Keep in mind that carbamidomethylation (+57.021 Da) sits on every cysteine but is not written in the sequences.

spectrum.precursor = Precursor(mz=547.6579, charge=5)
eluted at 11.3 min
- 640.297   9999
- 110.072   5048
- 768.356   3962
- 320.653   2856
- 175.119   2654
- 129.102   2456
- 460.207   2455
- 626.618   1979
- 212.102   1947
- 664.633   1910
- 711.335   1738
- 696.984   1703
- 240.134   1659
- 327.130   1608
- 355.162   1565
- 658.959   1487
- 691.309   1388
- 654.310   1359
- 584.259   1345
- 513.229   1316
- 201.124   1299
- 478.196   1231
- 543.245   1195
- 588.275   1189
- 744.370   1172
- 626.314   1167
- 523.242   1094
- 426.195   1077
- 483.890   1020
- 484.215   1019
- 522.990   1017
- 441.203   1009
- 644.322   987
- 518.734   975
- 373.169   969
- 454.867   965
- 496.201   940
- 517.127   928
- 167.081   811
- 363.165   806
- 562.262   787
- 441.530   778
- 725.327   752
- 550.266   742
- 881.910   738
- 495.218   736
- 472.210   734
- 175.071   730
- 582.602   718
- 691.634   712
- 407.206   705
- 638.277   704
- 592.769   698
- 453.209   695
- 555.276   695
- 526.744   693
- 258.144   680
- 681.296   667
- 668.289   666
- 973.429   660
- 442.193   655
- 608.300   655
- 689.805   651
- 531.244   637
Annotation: 175.119 [y1]; 472.210 [y3]; 543.245 [y4]; 640.297 [y5]; 320.653 [y5++]; 711.335 [y6]; 768.356 [y7]; 453.209 [y8++]; 881.910 [y16++]; 588.275 [y16+++]; 626.618 [y17+++]; 664.633 [y18+++]; 696.984 [y19+++]; 258.144 [b2]; 373.169 [b3]; 644.322 [b6]; 240.134 [b2-H2O]; 355.162 [b3-H2O]; 555.276 [b5-H2O]; 626.314 [b6-H2O]; 201.124 [int(IS)]; 212.102 [int(PN)]; 327.130 [int(PND)]; 110.072 [immonium H]
Putative IDs:
1) EKDISAPNDGTAQRTENHGAPACHR as its M+2 isotope (95%)
Calculated monoisotopic mass: 2731.2481 Da | Organism: Homo sapiens | Measured neutral mass: 2733.253 Da (M+2 peak)

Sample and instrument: This sample is of Homo sapiens origin. The proteins had been digested by trypsin. Instrument = Q Exactive; fragmentation = HCD.